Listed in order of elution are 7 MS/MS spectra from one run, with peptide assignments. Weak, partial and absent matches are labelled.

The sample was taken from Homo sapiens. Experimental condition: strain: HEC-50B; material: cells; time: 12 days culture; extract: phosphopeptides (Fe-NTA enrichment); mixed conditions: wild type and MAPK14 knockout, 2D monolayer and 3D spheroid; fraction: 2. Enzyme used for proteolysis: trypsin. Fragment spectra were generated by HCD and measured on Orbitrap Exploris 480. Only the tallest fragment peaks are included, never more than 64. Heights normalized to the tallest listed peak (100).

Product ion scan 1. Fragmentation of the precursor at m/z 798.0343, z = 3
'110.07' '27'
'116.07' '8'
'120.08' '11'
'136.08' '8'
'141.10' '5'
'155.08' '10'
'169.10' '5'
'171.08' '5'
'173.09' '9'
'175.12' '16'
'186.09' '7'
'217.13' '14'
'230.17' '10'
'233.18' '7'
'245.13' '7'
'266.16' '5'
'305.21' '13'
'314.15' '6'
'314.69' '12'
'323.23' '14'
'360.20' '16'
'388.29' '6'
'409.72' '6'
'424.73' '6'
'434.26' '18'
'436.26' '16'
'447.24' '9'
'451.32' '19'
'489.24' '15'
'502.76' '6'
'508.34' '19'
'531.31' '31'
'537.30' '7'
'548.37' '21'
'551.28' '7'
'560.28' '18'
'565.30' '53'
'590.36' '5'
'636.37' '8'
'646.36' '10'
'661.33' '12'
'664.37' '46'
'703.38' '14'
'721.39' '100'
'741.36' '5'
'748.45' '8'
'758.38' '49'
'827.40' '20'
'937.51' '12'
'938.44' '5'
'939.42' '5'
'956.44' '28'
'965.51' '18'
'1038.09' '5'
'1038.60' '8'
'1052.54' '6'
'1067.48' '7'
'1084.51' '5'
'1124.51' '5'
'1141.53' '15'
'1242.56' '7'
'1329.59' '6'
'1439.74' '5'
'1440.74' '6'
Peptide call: [+304.2071]-MEVGPFSTGQES[+79.9663]PTAENAR (0.99)
Precursor error: +3.0 ppm
Explained intensity: 64%
Bond coverage: 12 of 18
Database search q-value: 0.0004
Protein match: Ribosomal biogenesis protein LAS1L (LAS1L, Q9Y4W2)
Ion assignments:
'110.07' '27' ?
'116.07' '8' ?
'120.08' '11' Imm-F
'136.08' '8' ?
'141.10' '5' ?
'155.08' '10' GP internal
'169.10' '5' ?
'171.08' '5' ?
'173.09' '9' TA internal
'175.12' '16' y1
'186.09' '7' GQ internal
'217.13' '14' PF-CO internal
'230.17' '10' ?
'233.18' '7' ?
'245.13' '7' PF internal
'266.16' '5' ?
'305.21' '13' intact tag
'314.15' '6' ?
'314.69' '12' ?
'323.23' '14' ?
'360.20' '16' y3
'388.29' '6' ?
'409.72' '6' ?
'424.73' '6' ?
'434.26' '18' ?
'436.26' '16' b1
'447.24' '9' ?
'451.32' '19' ?
'489.24' '15' y4
'502.76' '6' ?
'508.34' '19' ?
'531.31' '31' ?
'537.30' '7' a2
'548.37' '21' ?
'551.28' '7' ?
'560.28' '18' y5
'565.30' '53' b2
'590.36' '5' ?
'636.37' '8' a3
'646.36' '10' b3-H2O
'661.33' '12' y6
'664.37' '46' b3
'703.38' '14' b4-H2O
'721.39' '100' b4
'741.36' '5' y7-NH3
'748.45' '8' ?
'758.38' '49' y7
'827.40' '20' y8-H3PO4
'937.51' '12' a6
'938.44' '5' ?
'939.42' '5' ?
'956.44' '28' y9-H3PO4
'965.51' '18' b6
'1038.09' '5' ?
'1038.60' '8' ?
'1052.54' '6' b7
'1067.48' '7' ?
'1084.51' '5' y10-H3PO4
'1124.51' '5' ?
'1141.53' '15' y11-H3PO4
'1242.56' '7' y12-H3PO4
'1329.59' '6' y13-H3PO4
'1439.74' '5' ?
'1440.74' '6' ?

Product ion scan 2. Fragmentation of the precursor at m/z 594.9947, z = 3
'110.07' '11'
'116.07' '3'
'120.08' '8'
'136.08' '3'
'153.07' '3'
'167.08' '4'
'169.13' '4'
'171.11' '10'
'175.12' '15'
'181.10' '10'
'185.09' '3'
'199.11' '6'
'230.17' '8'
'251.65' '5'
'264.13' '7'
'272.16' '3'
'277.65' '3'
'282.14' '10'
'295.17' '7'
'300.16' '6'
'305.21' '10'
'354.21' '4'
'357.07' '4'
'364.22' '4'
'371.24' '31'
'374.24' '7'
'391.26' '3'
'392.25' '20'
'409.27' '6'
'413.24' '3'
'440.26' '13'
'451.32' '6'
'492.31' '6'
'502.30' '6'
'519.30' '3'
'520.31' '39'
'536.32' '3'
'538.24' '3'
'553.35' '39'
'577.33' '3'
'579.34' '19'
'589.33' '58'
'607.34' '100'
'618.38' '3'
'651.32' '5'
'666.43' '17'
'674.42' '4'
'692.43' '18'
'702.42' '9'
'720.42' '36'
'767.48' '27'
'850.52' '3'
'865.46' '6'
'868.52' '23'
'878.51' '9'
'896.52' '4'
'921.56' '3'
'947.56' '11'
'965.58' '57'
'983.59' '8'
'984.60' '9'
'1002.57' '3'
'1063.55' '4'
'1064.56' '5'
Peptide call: [+304.2071]-SQSLPTTLLS[+79.9663]PVR (0.99)
Precursor error: +0.5 ppm
Explained intensity: 71%
Bond coverage: 9 of 12
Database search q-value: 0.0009
Protein match: Protein ITPRID2 (ITPRID2, P28290)
Ion assignments:
'110.07' '11' ?
'116.07' '3' ?
'120.08' '8' ?
'136.08' '3' ?
'153.07' '3' ?
'167.08' '4' ?
'169.13' '4' ?
'171.11' '10' PT-CO internal
'175.12' '15' y1
'181.10' '10' PT-H2O internal
'185.09' '3' ?
'199.11' '6' PT internal
'230.17' '8' ?
'251.65' '5' ?
'264.13' '7' ?
'272.16' '3' ?
'277.65' '3' ?
'282.14' '10' PTT-H2O internal
'295.17' '7' ?
'300.16' '6' PTT internal
'305.21' '10' intact tag
'354.21' '4' y3-NH3
'357.07' '4' ?
'364.22' '4' ?
'371.24' '31' y3
'374.24' '7' ?
'391.26' '3' ?
'392.25' '20' b1
'409.27' '6' ?
'413.24' '3' LPTT internal
'440.26' '13' y4-H3PO4
'451.32' '6' ?
'492.31' '6' a2
'502.30' '6' b2-H2O
'519.30' '3' ?
'520.31' '39' b2
'536.32' '3' ?
'538.24' '3' y4
'553.35' '39' y5-H3PO4
'577.33' '3' ?
'579.34' '19' a3
'589.33' '58' ?
'607.34' '100' b3
'618.38' '3' ?
'651.32' '5' y5
'666.43' '17' y6-H3PO4
'674.42' '4' ?
'692.43' '18' a4
'702.42' '9' b4-H2O
'720.42' '36' b4
'767.48' '27' y7-H3PO4
'850.52' '3' ?
'865.46' '6' y7
'868.52' '23' y8-H3PO4
'878.51' '9' ?
'896.52' '4' ?
'921.56' '3' ?
'947.56' '11' ?
'965.58' '57' y9-H3PO4
'983.59' '8' ?
'984.60' '9' ?
'1002.57' '3' ?
'1063.55' '4' y9
'1064.56' '5' y9 iso1

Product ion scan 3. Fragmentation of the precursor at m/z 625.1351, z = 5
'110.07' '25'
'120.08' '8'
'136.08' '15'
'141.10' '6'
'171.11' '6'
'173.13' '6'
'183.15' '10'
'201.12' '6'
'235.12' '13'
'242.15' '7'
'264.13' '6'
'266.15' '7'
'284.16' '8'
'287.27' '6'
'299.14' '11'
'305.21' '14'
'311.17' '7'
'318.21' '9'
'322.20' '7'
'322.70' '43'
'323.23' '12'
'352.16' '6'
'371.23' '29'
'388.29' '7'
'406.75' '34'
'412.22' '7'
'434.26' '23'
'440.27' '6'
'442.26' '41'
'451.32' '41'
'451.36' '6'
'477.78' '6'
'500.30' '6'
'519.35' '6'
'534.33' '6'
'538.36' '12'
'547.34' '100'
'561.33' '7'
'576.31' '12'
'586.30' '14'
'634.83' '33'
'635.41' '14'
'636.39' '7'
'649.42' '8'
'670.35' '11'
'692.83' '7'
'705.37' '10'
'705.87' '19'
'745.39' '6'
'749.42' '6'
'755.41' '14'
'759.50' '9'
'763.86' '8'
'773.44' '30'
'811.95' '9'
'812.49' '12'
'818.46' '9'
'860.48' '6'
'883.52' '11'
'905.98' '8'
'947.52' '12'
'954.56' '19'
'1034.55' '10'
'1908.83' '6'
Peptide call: [+304.2071]-ELPPAAAIGATSLVAAPHSSSSS[+79.9663]PSK[+304.2071] (0.30); or [+304.2071]-ELPPAAAIGATSLVAAPHS[+79.9663]SSSSPSK[+304.2071] (0.25); or [+304.2071]-ELPPAAAIGATSLVAAPHSS[+79.9663]SSSPSK[+304.2071] (0.15); or [+304.2071]-ELPPAAAIGATSLVAAPHSSS[+79.9663]SSPSK[+304.2071] (0.10)
Positional isomers that this scan does not fully resolve.
Ion assignments under the best match:
'110.07' '25' Imm-H
'120.08' '8' ?
'136.08' '15' ?
'141.10' '6' ?
'171.11' '6' ?
'173.13' '6' ?
'183.15' '10' ?
'201.12' '6' ?
'235.12' '13' ?
'242.15' '7' AIG internal
'264.13' '6' ?
'266.15' '7' PPA internal
'284.16' '8' ?
'287.27' '6' ?
'299.14' '11' ?
'305.21' '14' intact tag
'311.17' '7' PAAA internal
'318.21' '9' y3^2
'322.20' '7' ?
'322.70' '43' ?
'323.23' '12' ?
'352.16' '6' ?
'371.23' '29' SLVA internal
'388.29' '7' ?
'406.75' '34' ?
'412.22' '7' ?
'434.26' '23' b1
'440.27' '6' ?
'442.26' '41' ?
'451.32' '41' y1
'451.36' '6' ?
'477.78' '6' ?
'500.30' '6' ?
'519.35' '6' a2
'534.33' '6' ?
'538.36' '12' y2
'547.34' '100' b2
'561.33' '7' ?
'576.31' '12' ?
'586.30' '14' ?
'634.83' '33' ?
'635.41' '14' y3
'636.39' '7' ?
'649.42' '8' ?
'670.35' '11' ?
'692.83' '7' y10^2
'705.37' '10' ?
'705.87' '19' ?
'745.39' '6' ?
'749.42' '6' ?
'755.41' '14' ?
'759.50' '9' ?
'763.86' '8' y12^2
'773.44' '30' ?
'811.95' '9' ?
'812.49' '12' b5
'818.46' '9' ?
'860.48' '6' ?
'883.52' '11' b6
'905.98' '8' ?
'947.52' '12' ?
'954.56' '19' b7
'1034.55' '10' ?
'1908.83' '6' ?

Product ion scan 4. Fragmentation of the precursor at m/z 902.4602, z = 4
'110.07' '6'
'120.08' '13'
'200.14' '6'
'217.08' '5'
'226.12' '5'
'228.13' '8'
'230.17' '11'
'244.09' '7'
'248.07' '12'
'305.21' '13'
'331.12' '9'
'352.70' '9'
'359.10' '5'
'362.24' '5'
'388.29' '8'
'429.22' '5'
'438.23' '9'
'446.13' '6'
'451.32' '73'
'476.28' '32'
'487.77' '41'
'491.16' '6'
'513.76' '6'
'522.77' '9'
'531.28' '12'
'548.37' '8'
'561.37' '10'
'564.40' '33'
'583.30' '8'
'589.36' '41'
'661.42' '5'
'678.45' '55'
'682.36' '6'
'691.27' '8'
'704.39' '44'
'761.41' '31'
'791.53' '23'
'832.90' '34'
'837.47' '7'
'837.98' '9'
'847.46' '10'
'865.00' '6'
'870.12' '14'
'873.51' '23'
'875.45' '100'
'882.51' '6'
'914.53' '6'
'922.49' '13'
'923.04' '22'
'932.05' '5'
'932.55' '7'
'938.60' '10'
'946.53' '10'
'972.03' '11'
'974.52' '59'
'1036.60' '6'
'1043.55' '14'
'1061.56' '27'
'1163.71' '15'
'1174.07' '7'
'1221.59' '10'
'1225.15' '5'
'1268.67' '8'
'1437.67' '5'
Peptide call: [+304.2071]-GNIDGNVSC[+57.0215]SENLVANTARS[+79.9663]PQFINLK[+304.2071] (0.90); or [+304.2071]-GNIDGNVSC[+57.0215]SENLVANT[+79.9663]ARSPQFINLK[+304.2071] (0.10)
Positional isomers that this scan does not fully resolve.
Precursor error: -1.1 ppm
Explained intensity: 75%
Bond coverage: 18 of 26
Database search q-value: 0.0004
Protein match: PHD finger protein 3 (PHF3, Q92576)
Ion assignments under the best match:
'110.07' '6' ?
'120.08' '13' Imm-F
'200.14' '6' NI-CO internal
'217.08' '5' SE internal
'226.12' '5' PQ internal
'228.13' '8' NI internal
'230.17' '11' ?
'244.09' '7' EN internal
'248.07' '12' SC[+57.0215] internal
'305.21' '13' intact tag
'331.12' '9' SEN internal
'352.70' '9' ?
'359.10' '5' ?
'362.24' '5' b1
'388.29' '8' ?
'429.22' '5' ?
'438.23' '9' ?
'446.13' '6' ?
'451.32' '73' y1
'476.28' '32' b2
'487.77' '41' ?
'491.16' '6' C[+57.0215]SEN internal
'513.76' '6' ?
'522.77' '9' ?
'531.28' '12' ?
'548.37' '8' ?
'561.37' '10' a3
'564.40' '33' y2
'583.30' '8' ?
'589.36' '41' b3
'661.42' '5' y3-NH3
'678.45' '55' y3
'682.36' '6' ?
'691.27' '8' ?
'704.39' '44' b4
'761.41' '31' b5
'791.53' '23' y4
'832.90' '34' ?
'837.47' '7' ?
'837.98' '9' y12-H3PO4^2
'847.46' '10' a6
'865.00' '6' ?
'870.12' '14' ?
'873.51' '23' y13-H3PO4^2
'875.45' '100' b6
'882.51' '6' ?
'914.53' '6' ?
'922.49' '13' y13^2
'923.04' '22' y14-H3PO4^2
'932.05' '5' ?
'932.55' '7' ?
'938.60' '10' y5
'946.53' '10' a7
'972.03' '11' y14^2
'974.52' '59' b7
'1036.60' '6' y16-H3PO4^2
'1043.55' '14' b8-H2O
'1061.56' '27' b8
'1163.71' '15' y7
'1174.07' '7' ?
'1221.59' '10' b9
'1225.15' '5' ?
'1268.67' '8' ?
'1437.67' '5' b11

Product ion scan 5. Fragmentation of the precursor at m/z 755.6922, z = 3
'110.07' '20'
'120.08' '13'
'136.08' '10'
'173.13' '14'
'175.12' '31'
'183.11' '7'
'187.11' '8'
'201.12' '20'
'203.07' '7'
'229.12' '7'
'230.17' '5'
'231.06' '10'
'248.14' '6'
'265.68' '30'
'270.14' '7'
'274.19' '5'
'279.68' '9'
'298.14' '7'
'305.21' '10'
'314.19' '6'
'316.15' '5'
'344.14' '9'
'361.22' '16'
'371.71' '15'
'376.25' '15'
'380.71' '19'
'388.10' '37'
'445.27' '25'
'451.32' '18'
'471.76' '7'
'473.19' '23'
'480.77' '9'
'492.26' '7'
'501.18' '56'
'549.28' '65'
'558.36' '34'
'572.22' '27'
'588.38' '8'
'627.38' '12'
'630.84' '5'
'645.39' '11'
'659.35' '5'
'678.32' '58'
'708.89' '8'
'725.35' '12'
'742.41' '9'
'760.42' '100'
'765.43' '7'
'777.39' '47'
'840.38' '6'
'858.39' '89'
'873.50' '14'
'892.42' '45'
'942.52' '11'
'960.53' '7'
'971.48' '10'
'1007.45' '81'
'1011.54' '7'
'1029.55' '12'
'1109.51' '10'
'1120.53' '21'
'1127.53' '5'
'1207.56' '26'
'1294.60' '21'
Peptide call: [+304.2071]-AS[+79.9663]LSDLSSLDDVEGMSVR (0.99)
Precursor error: -0.9 ppm
Explained intensity: 68%
Bond coverage: 14 of 17
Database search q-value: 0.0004
Protein match: E3 ubiquitin-protein ligase RNF34 (RNF34, Q969K3)
Ion assignments:
'110.07' '20' ?
'120.08' '13' ?
'136.08' '10' ?
'173.13' '14' LS-CO internal
'175.12' '31' y1
'183.11' '7' LS-H2O internal
'187.11' '8' SV internal
'201.12' '20' LS internal
'203.07' '7' SD internal
'229.12' '7' DL internal
'230.17' '5' ?
'231.06' '10' DD internal
'248.14' '6' ?
'265.68' '30' ?
'270.14' '7' ?
'274.19' '5' y2
'279.68' '9' ?
'298.14' '7' LSD-H2O internal
'305.21' '10' intact tag
'314.19' '6' ?
'316.15' '5' LSD internal
'344.14' '9' LDD internal
'361.22' '16' y3
'371.71' '15' ?
'376.25' '15' b1
'380.71' '19' ?
'388.10' '37' ?
'445.27' '25' b2-H3PO4
'451.32' '18' ?
'471.76' '7' ?
'473.19' '23' ?
'480.77' '9' ?
'492.26' '7' y4
'501.18' '56' ?
'549.28' '65' y5
'558.36' '34' b3-H3PO4
'572.22' '27' ?
'588.38' '8' ?
'627.38' '12' ?
'630.84' '5' ?
'645.39' '11' b4-H3PO4
'659.35' '5' ?
'678.32' '58' y6
'708.89' '8' ?
'725.35' '12' b4-H2O
'742.41' '9' ?
'760.42' '100' b5-H3PO4
'765.43' '7' ?
'777.39' '47' y7
'840.38' '6' b5-H2O
'858.39' '89' b5
'873.50' '14' b6-H3PO4
'892.42' '45' y8
'942.52' '11' ?
'960.53' '7' b7-H3PO4
'971.48' '10' b6
'1007.45' '81' y9
'1011.54' '7' ?
'1029.55' '12' ?
'1109.51' '10' ?
'1120.53' '21' y10
'1127.53' '5' b8-H2O
'1207.56' '26' y11
'1294.60' '21' y12

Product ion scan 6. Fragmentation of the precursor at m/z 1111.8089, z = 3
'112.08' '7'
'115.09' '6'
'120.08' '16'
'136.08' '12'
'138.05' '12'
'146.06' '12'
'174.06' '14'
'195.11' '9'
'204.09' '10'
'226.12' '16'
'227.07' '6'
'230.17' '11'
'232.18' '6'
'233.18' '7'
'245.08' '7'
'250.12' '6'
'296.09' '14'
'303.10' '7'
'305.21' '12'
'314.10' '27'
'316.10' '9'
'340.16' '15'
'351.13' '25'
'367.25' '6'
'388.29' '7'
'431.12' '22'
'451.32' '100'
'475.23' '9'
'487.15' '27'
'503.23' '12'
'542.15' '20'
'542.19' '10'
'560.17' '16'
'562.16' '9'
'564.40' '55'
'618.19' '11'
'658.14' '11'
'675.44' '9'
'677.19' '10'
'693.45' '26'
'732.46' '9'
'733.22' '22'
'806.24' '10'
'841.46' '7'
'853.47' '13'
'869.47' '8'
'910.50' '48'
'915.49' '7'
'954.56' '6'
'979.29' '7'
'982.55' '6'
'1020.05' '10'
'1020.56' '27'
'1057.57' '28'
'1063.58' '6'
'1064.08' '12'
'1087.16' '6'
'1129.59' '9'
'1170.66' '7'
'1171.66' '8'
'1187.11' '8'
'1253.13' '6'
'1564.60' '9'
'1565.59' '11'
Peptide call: [+42.0106]-MEDS[+79.9663]MDMDMSPLRPQNYLFGC[+57.0215]ELK[+304.2071] (0.90)
Precursor error: -6.3 ppm
Explained intensity: 57%
Bond coverage: 11 of 23
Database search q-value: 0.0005
Protein match: Nucleophosmin (NPM1, P06748)
Ion assignments:
'112.08' '7' ?
'115.09' '6' ?
'120.08' '16' Imm-F
'136.08' '12' Imm-Y
'138.05' '12' ?
'146.06' '12' a1
'174.06' '14' b1
'195.11' '9' ?
'204.09' '10' ?
'226.12' '16' PQ internal
'227.07' '6' ED-H2O internal
'230.17' '11' ?
'232.18' '6' ?
'233.18' '7' ?
'245.08' '7' ED internal
'250.12' '6' ?
'296.09' '14' ?
'303.10' '7' b2
'305.21' '12' intact tag
'314.10' '27' ?
'316.10' '9' ?
'340.16' '15' PQN internal
'351.13' '25' ?
'367.25' '6' PLR internal
'388.29' '7' ?
'431.12' '22' ?
'451.32' '100' y1
'475.23' '9' ?
'487.15' '27' b4-H3PO4
'503.23' '12' PQNY internal
'542.15' '20' ?
'542.19' '10' ?
'560.17' '16' ?
'562.16' '9' ?
'564.40' '55' y2
'618.19' '11' b5-H3PO4
'658.14' '11' ?
'675.44' '9' y3-H2O
'677.19' '10' ?
'693.45' '26' y3
'732.46' '9' ?
'733.22' '22' b6-H3PO4
'806.24' '10' ?
'841.46' '7' ?
'853.47' '13' y4
'869.47' '8' ?
'910.50' '48' y5
'915.49' '7' ?
'954.56' '6' ?
'979.29' '7' b8-H3PO4
'982.55' '6' ?
'1020.05' '10' y14^2
'1020.56' '27' ?
'1057.57' '28' y6
'1063.58' '6' y15^2
'1064.08' '12' y15^2 iso1
'1087.16' '6' ?
'1129.59' '9' ?
'1170.66' '7' y7
'1171.66' '8' y7 iso1
'1187.11' '8' ?
'1253.13' '6' ?
'1564.60' '9' ?
'1565.59' '11' ?

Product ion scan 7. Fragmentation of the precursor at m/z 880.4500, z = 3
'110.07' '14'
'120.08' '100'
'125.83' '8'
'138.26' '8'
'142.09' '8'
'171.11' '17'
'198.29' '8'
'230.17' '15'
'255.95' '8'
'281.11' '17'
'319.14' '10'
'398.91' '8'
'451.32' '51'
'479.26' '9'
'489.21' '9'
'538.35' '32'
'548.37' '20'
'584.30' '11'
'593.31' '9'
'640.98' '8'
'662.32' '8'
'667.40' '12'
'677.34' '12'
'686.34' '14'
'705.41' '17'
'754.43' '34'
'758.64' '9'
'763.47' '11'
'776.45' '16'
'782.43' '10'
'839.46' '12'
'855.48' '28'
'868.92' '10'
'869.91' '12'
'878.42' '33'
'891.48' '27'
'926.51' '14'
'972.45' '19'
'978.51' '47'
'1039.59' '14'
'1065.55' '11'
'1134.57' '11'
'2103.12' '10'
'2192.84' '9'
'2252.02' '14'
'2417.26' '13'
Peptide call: [+304.2071]-VTAEADSSS[+79.9663]PTGILATSESK[+304.2071] (0.90); or [+304.2071]-VTAEADSSSPT[+79.9663]GILATSESK[+304.2071] (0.05)
Positional isomers that this scan does not fully resolve.
Precursor error: +1.7 ppm
Explained intensity: 45%
Bond coverage: 12 of 19
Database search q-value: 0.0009
Protein match: Shootin-1 (SHTN1, A0MZ66)
Ion assignments under the best match:
'110.07' '14' ?
'120.08' '100' ?
'125.83' '8' ?
'138.26' '8' ?
'142.09' '8' ?
'171.11' '17' GI internal
'198.29' '8' ?
'230.17' '15' ?
'255.95' '8' ?
'281.11' '17' ?
'319.14' '10' ?
'398.91' '8' ?
'451.32' '51' y1
'479.26' '9' ?
'489.21' '9' ?
'538.35' '32' y2
'548.37' '20' a3
'584.30' '11' ?
'593.31' '9' ?
'640.98' '8' ?
'662.32' '8' ?
'667.40' '12' y3
'677.34' '12' ?
'686.34' '14' ?
'705.41' '17' b4
'754.43' '34' y4
'758.64' '9' ?
'763.47' '11' ?
'776.45' '16' b5
'782.43' '10' y13-H3PO4^2
'839.46' '12' ?
'855.48' '28' y5
'868.92' '10' ?
'869.91' '12' ?
'878.42' '33' ?
'891.48' '27' b6
'926.51' '14' y6
'972.45' '19' ?
'978.51' '47' b7
'1039.59' '14' y7
'1065.55' '11' b8
'1134.57' '11' b9-H3PO4
'2103.12' '10' ?
'2192.84' '9' ?
'2252.02' '14' ?
'2417.26' '13' ?